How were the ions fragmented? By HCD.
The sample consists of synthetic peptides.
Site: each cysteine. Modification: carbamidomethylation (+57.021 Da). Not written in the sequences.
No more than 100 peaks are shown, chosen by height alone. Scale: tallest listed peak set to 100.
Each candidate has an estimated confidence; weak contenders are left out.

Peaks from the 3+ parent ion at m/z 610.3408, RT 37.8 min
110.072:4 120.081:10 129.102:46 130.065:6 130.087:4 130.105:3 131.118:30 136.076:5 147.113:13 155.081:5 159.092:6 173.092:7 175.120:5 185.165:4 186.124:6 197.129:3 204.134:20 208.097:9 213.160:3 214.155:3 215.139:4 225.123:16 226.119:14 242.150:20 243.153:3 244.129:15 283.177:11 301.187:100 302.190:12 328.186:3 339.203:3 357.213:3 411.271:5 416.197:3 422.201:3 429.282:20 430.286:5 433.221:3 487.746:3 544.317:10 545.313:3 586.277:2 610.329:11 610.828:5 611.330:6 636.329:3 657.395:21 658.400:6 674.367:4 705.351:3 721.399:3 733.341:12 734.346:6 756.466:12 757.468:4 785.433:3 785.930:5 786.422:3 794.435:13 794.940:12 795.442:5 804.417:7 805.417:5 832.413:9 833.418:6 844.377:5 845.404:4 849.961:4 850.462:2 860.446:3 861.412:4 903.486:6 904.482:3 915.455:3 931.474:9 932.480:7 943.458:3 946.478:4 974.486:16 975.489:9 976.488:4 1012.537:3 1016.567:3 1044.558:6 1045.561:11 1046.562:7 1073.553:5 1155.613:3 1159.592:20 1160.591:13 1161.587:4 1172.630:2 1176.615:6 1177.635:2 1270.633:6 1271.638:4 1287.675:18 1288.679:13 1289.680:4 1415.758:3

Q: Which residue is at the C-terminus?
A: The residue is lysine (K).

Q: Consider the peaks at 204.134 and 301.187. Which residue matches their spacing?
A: Here the gap is 97.053, a match for proline (P) with its residue mass of 97.053.

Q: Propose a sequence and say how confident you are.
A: LQFERWNVVLDKPGK, 99%

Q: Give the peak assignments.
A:
| m/z | ion |
|---|---|
| 301.187 | y3 |
| 129.102 | y1-H2O |
| 657.395 | y6 |
| 429.282 | y4 |
| 242.150 | b2 |
| 204.134 | y2 |
| 974.486 | b7 |
| 225.123 | b2-NH3 |
| 244.129 | int. DK |
| 147.113 | y1 |
| 794.435 | y13++ |
| 302.190 | y3 M+1 |
| 794.940 | y13++ M+1 |
| 756.466 | y7 |
| 283.177 | y3-H2O |
| 1045.561 | a8 |
| 120.081 | imm. F |
| 975.489 | b7 M+1 |
| 1046.562 | a8 M+1 |
| 186.124 | y2-H2O |
| 658.400 | y6 M+1 |
| 159.092 | imm. W |
| 1073.553 | b8 |
| 795.442 | y13++ M+2 |
| 785.930 | y13-NH3++ |
| 430.286 | y4 M+1 |
| 155.081 | int. PG |
| 411.271 | y4-H2O |
| 130.087 | y1-NH3 |
| 185.165 | int. VL-CO |
| 674.367 | b5 |
| 976.488 | b7 M+2 |
| 849.961 | y14-NH3++ |
| 757.468 | y7 M+1 |
| 433.221 | int. FER |
| 357.213 | int. LDK |
| 860.446 | b6 |
| 487.746 | b7++ |
| 214.155 | a2 |
| 130.105 | y1-H2O M+1 |
| 213.160 | int. VL |
| 785.433 | y13-H2O++ |
| 243.153 | b2 M+1 |
| 328.186 | int. VLD |
| 1172.630 | b9 |
| 850.462 | y14-NH3++ M+1 |
| 586.277 | int. ERWN |

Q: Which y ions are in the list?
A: y1, y2, y3, y4, y6, y7 and y13.

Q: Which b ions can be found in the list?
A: b2, b5, b6, b7, b8 and b9.